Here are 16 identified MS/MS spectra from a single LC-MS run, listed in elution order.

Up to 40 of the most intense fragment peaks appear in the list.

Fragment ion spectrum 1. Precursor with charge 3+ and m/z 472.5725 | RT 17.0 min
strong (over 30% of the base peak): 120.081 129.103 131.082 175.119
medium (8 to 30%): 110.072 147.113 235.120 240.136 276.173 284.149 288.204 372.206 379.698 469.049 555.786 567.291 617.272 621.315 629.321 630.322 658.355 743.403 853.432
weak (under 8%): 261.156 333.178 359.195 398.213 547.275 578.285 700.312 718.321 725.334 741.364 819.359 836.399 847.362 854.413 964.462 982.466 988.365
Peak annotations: y1 = 147.113 | y2 = 261.156 | y2²⁺ = 131.082 | y3 = 398.213 | y7 = 853.432 | y8 = 982.466 | y9²⁺ = 555.786 | y10²⁺ = 629.321 | b10²⁺ = 578.285 | y1-H2O = 129.103 | y7-NH3 = 836.399 | y8-H2O = 964.462 | y9-NH3²⁺ = 547.275 | imm H = 110.072 | imm F = 120.081
Sequence: SAFKEPSRDHNK
Conf.: 99%
Molecular formula: C60H94N20O20

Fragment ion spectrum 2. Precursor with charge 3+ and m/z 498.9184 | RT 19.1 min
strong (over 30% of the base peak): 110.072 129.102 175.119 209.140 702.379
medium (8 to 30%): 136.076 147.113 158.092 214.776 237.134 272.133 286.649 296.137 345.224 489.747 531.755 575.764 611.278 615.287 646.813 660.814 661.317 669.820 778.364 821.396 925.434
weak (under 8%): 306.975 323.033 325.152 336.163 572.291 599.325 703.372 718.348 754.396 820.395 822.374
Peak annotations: y1 = 175.119 | y3 = 345.224 | y11²⁺ = 669.820 | b5 = 615.287 | b9²⁺ = 575.764 | b10²⁺ = 611.278 | b11²⁺ = 660.814 | y1-NH3 = 158.092 | y5-NH3 = 599.325 | y11-NH3²⁺ = 661.317 | imm Y = 136.076
Sequence: RQSNETYRDAVR
Conf.: 90%
Molecular formula: C60H99N23O22

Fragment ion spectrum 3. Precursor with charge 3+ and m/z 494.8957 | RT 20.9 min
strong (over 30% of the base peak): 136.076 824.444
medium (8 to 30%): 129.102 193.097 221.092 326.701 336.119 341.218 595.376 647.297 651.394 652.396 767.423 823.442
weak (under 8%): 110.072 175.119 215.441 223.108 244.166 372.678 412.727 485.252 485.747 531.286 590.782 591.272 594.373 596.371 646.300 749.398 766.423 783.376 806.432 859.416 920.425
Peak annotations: y1 = 175.119 | y4 = 531.286 | y6 = 783.376 | y7 = 920.425 | y9²⁺ = 590.782 | imm H = 110.072 | imm Y = 136.076
Sequence: TSNPYHHDQLDR
Conf.: 90%
Molecular formula: C62H91N21O22
Likely co-fragmented peptide: YGDGPRPPK [z=2] - b2 = 221.092 | y2 = 244.166 | b3 = 336.119 | y3 = 341.218 | y5 = 594.373 | b6 = 646.300 | y6 = 651.394 | y7 = 766.423 | y8 = 823.442

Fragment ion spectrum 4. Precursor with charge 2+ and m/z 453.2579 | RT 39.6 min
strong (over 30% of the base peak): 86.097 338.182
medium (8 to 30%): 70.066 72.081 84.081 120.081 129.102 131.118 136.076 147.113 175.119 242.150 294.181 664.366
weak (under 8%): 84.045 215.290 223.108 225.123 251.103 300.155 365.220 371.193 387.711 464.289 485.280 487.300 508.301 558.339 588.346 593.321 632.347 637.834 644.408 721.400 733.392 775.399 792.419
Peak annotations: y1 = 147.113 | y2 = 294.181 | y3 = 365.220 | y4 = 464.289 | y5 = 593.321 | y6 = 664.366 | y7 = 792.419 | b2 = 242.150 | y1-H2O = 129.102 | y7-NH3 = 775.399 | y7-H2O²⁺ = 387.711 | b2-NH3 = 225.123 | int AEV = 300.155 | int AEVA = 371.193 | imm V = 72.081 | imm E-H2O = 84.045 | imm K-NH3 = 84.081 | imm L/I = 86.097 | imm F = 120.081
Sequence: LQAEVAFK
Conf.: 99%
Molecular formula: C42H68N10O12

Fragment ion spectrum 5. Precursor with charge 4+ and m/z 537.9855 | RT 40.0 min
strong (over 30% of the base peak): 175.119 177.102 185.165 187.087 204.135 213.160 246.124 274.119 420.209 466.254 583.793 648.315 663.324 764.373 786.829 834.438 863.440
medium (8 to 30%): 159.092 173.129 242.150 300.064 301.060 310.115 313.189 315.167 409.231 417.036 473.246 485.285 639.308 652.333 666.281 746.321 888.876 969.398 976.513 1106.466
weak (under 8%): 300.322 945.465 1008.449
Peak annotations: y2 = 204.135 | y4 = 420.209 | y6 = 666.281 | y9 = 969.398 | y10 = 1106.466 | y15²⁺ = 786.829 | y17²⁺ = 888.876 | b2 = 274.119 | y3-H2O = 315.167 | a2 = 246.124 | imm W = 159.092
Sequence: SWVGFSGGQHHTVCMDSEGK
Conf.: 90%
Molecular formula: C91H133N27O30S2

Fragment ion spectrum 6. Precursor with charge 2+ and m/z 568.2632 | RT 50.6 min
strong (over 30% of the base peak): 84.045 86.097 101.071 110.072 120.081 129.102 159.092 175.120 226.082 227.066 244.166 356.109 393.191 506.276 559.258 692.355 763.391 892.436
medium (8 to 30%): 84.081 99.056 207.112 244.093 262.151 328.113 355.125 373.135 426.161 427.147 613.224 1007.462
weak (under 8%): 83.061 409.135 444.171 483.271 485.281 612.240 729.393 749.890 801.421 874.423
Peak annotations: y1 = 175.120 | y2 = 262.151 | y3 = 393.191 | y4 = 506.276 | y5 = 692.355 | y6 = 763.391 | y7 = 892.436 | y8 = 1007.462 | b2 = 244.093 | b3 = 373.135 | b4 = 444.171 | y7-H2O = 874.423 | b2-H2O = 226.082 | b2-NH3 = 227.066 | b3-H2O = 355.125 | b3-NH3 = 356.109 | b4-H2O = 426.161 | b4-NH3 = 427.147 | b5-H2O = 612.240 | b5-NH3 = 613.224 | a1 = 101.071 | precursor-H2O²⁺ = 559.258 | imm E-H2O = 84.045 | imm L/I = 86.097 | imm W = 159.092
Sequence: QDEAWIMSR
Conf.: 99%
Molecular formula: C48H74N14O16S

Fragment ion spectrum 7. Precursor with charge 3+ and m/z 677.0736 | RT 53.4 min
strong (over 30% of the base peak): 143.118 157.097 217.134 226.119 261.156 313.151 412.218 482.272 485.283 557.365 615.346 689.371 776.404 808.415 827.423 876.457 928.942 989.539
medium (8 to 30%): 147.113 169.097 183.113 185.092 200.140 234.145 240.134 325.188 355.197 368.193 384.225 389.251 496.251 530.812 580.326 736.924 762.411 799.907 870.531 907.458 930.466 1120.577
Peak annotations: y1 = 147.113 | y2 = 234.145 | y5 = 557.365 | y8 = 870.531 | b9²⁺ = 530.812 | b13²⁺ = 736.924
Sequence: LDKEKLPVHVVVDPILSK
Conf.: 90%
Molecular formula: C94H161N23O26

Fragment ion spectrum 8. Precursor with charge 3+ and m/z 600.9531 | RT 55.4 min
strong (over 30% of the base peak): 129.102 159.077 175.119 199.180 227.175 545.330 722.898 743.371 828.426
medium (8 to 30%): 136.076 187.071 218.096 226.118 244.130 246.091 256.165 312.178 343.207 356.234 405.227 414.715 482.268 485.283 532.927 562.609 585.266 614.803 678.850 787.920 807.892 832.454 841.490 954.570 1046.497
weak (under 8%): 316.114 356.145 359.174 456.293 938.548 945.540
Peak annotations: y1 = 175.119 | y3 = 405.227 | y9²⁺ = 614.803 | y10²⁺ = 678.850 | y11²⁺ = 743.371 | y12²⁺ = 807.892 | y13³⁺ = 562.609 | b2 = 187.071 | b3 = 316.114 | a2 = 159.077 | imm Y = 136.076
Sequence: DAEEKYREMMIVMR
Conf.: 90%
Molecular formula: C75H125N21O24S3

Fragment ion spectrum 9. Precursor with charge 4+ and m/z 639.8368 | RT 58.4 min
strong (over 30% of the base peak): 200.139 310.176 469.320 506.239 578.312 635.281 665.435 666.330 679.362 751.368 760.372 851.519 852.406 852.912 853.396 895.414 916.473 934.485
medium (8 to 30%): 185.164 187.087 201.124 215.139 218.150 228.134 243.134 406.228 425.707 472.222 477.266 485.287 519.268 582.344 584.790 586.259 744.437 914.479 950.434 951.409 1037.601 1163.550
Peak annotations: y2 = 218.150 | y4 = 406.228 | y5 = 477.266 | y6 = 578.312 | y7 = 679.362 | y10 = 934.485 | y12 = 1163.550 | y15²⁺ = 760.372 | b5 = 469.320 | b7 = 665.435 | b8 = 851.519 | b9 = 1037.601 | y2-H2O = 200.139 | y2-NH3 = 201.124 | y10-H2O = 916.473 | y15-H2O²⁺ = 751.368 | int PMKD = 472.222
Sequence: GLVKAPVWWPMKDNPGTTTASTAK
Conf.: 90%
Molecular formula: C116H182N30O33S

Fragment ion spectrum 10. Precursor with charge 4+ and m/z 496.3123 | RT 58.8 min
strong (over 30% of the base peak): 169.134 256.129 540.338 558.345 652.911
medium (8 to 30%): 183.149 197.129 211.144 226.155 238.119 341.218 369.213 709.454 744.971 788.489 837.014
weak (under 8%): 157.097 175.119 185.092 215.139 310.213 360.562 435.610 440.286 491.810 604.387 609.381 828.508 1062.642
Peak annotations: y1 = 175.119 | y9²⁺ = 491.810 | y10²⁺ = 540.338 | y10³⁺ = 360.562 | y11²⁺ = 604.387 | y12²⁺ = 652.911 | y12³⁺ = 435.610 | y13²⁺ = 709.454 | y14²⁺ = 744.971 | y15²⁺ = 788.489 | y16²⁺ = 837.014 | y16³⁺ = 558.345 | b2 = 211.144 | b3 = 310.213 | y10-NH3 = 1062.642 | y16-NH3²⁺ = 828.508 | a2 = 183.149 | int PS-CO = 157.097 | int PV-CO = 169.134 | int PS = 185.092 | int PV = 197.129 | int PK = 226.155 | int PSA-H2O = 238.119 | int PSA = 256.129 | int PSAI = 369.213
Sequence: LPVPSAIPKPATRVPLIGR
Conf.: 99%
Molecular formula: C92H160N26O22

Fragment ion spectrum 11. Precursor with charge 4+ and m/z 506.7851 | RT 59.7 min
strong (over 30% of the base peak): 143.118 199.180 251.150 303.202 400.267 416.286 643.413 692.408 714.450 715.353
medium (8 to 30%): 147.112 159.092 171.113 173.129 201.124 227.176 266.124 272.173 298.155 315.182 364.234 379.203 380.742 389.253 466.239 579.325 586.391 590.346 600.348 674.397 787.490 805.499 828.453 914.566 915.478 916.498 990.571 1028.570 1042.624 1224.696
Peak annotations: y1 = 147.112 | y3 = 400.267 | y5 = 600.348 | y7 = 828.453 | y8 = 915.478 | y9 = 1028.570 | y11 = 1224.696 | b2 = 171.113 | a2 = 143.118 | imm W = 159.092
Sequence: VASDIWKPVLSIDAEPRK
Conf.: 90%
Molecular formula: C92H150N24O27
Likely co-fragmented peptide: LLIHQSLAGGIIGVK [z=3] - b2 = 227.176 | y3 = 303.202 | y4 = 416.286 | y6 = 586.391 | y7 = 643.413 | b6 = 692.408 | y8 = 714.450 | y10 = 914.566 | b10 = 990.571 | y11 = 1042.624

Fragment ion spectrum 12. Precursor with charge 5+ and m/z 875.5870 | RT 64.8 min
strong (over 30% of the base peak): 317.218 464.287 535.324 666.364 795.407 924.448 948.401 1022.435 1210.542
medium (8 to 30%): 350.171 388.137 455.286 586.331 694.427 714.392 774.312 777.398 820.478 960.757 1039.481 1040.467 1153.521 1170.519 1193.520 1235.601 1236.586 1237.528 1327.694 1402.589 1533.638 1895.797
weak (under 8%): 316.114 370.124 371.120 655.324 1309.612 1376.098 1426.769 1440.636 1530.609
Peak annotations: y3 = 317.218 | y4 = 464.287 | y5 = 535.324 | y6 = 666.364 | y7 = 795.407 | y8 = 924.448 | y9 = 1039.481 | y10 = 1153.521 | y11 = 1210.542 | y12 = 1309.612 | b3 = 350.171 | b6 = 655.324 | b16 = 1895.797 | b16²⁺ = 948.401 | b26³⁺ = 1022.435 | y7-H2O = 777.398 | y11-NH3 = 1193.520 | int EEG = 316.114 | int EEE-H2O = 370.124 | int EEE = 388.137
Sequence: VYSPAHTEEEEEEHLDPKLEEEEEEGVGNDEEMAFLGK
Conf.: 90%
Molecular formula: C186H277N45O75S

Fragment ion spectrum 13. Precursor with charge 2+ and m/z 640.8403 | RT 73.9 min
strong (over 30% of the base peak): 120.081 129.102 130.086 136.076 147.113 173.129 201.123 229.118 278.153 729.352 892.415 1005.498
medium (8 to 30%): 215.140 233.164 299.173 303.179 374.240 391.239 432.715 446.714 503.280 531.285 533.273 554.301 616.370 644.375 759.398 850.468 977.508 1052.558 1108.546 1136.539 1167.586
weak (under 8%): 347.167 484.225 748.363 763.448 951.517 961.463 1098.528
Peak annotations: y1 = 147.113 | y3 = 374.240 | y4 = 503.280 | y5 = 616.370 | y6 = 763.448 | y7 = 850.468 | y8 = 951.517 | y9 = 1052.558 | y10 = 1167.586 | b2 = 229.118 | y1-H2O = 129.102 | y1-NH3 = 130.086 | a2 = 201.123 | imm F = 120.081
Sequence: IDTTSFLENLK
Conf.: 99%
Molecular formula: C57H93N13O20

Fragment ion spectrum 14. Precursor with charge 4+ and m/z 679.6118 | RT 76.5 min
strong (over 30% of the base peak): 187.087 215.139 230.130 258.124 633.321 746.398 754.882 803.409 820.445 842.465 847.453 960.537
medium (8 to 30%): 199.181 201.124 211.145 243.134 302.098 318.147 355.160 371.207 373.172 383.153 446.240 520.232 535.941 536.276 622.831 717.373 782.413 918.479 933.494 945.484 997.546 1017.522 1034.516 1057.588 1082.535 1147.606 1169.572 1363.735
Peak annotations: y6 = 717.373 | y8 = 945.484 | y9 = 1082.535 | y10 = 1169.572 | y13²⁺ = 754.882 | y14²⁺ = 803.409 | y14³⁺ = 535.941 | y21³⁺ = 782.413 | b2 = 258.124 | b3 = 371.207 | b9 = 997.546 | y11-NH3²⁺ = 633.321 | a2 = 230.130 | y14³⁺+i = 536.276
Sequence: AWLLAQGKELPPELSHLDLNSPMR
Conf.: 90%
Molecular formula: C122H195N33O35S

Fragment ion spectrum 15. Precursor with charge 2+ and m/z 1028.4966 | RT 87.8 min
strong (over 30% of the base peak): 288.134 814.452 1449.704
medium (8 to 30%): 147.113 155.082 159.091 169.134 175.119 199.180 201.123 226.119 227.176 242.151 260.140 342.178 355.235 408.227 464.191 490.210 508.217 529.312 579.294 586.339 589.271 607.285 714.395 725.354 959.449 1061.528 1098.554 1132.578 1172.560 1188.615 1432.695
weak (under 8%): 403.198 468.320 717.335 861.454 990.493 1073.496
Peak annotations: y1 = 147.113 | y7 = 861.454 | y8 = 990.493 | y9 = 1061.528 | y10 = 1132.578 | y13 = 1449.704 | y13²⁺ = 725.354 | b2 = 288.134 | b4 = 508.217 | b5 = 607.285 | y13-NH3 = 1432.695 | b4-H2O = 490.210 | b5-H2O = 589.271 | a2 = 260.140 | a5 = 579.294 | int PG = 155.082 | int QL = 242.151 | imm W = 159.091
Sequence: TWYGVPGYAAEQLENVMK
Conf.: 90%
Molecular formula: C94H138N22O28S

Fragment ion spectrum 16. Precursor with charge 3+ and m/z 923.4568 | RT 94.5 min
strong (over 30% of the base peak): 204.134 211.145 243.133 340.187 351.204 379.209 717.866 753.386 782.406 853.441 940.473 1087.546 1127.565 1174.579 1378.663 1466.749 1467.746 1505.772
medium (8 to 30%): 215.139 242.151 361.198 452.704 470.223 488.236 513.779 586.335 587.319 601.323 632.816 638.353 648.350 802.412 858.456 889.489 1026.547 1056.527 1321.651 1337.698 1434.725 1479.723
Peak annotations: y2 = 204.134 | y3 = 351.204 | y6 = 638.353 | y8 = 782.406 | y9 = 853.441 | y10 = 940.473 | y11 = 1087.546 | y12 = 1174.579 | y13 = 1321.651 | y14 = 1378.663 | y15 = 1479.723 | b2 = 243.133 | b5 = 488.236 | b6 = 601.323 | b9 = 858.456 | b5-H2O = 470.223 | a2 = 215.139 | int ALG = 242.151
Sequence: IESSALGSLSSGSLTGFSFSAGSSSLFGK
Conf.: 99%
Molecular formula: C121H190N30O44

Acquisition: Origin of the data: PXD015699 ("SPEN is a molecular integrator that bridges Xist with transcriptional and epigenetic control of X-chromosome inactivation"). The material is from Mus musculus. Conditions of this sample: material: nuclear extract; extract: GFP-trap immunoprecipitate. Proteins were proteolysed with trypsin. Instrument = Q Exactive HF-X; fragmentation = HCD.